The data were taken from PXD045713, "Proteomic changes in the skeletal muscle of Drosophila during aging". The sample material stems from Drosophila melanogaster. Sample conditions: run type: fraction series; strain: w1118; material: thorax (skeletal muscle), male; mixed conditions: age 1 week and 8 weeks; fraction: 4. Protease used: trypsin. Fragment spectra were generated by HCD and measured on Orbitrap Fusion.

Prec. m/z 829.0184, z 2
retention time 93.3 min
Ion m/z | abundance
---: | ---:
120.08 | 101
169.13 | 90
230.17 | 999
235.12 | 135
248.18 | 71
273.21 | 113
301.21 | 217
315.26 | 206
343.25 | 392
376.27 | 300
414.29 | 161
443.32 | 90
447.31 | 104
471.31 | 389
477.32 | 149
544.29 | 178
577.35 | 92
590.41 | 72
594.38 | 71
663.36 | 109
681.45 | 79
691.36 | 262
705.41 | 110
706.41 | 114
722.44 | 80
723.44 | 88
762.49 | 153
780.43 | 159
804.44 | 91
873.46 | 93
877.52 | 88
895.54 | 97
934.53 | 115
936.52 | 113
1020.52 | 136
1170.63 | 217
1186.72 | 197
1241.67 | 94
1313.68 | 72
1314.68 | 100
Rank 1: (tmt)-LQPIVDATITK(tmt)
Conf.: 99%
Mods: a TMT 6/10/11-plex tag on the N-terminus and a TMT 6/10/11-plex tag on K11
Calculated mass: 1656.0228 Da
Mass error: -0.3 ppm
Matched intensity: 49%
Bonds covered: 8 of 10
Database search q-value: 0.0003
Neutral mass: 1656.022 Da
Residues the ladder does not order: P3-I4, A7-T8
What each peak is: {"230.17": "cleaved tag", "315.26": "a1", "343.25": "b1", "376.27": "y1", "443.32": "a2", "471.31": "b2", "477.32": "y2", "590.41": "y3", "681.45": "b4", "762.49": "y5", "877.52": "y6", "895.54": "b6", "1186.72": "y9"}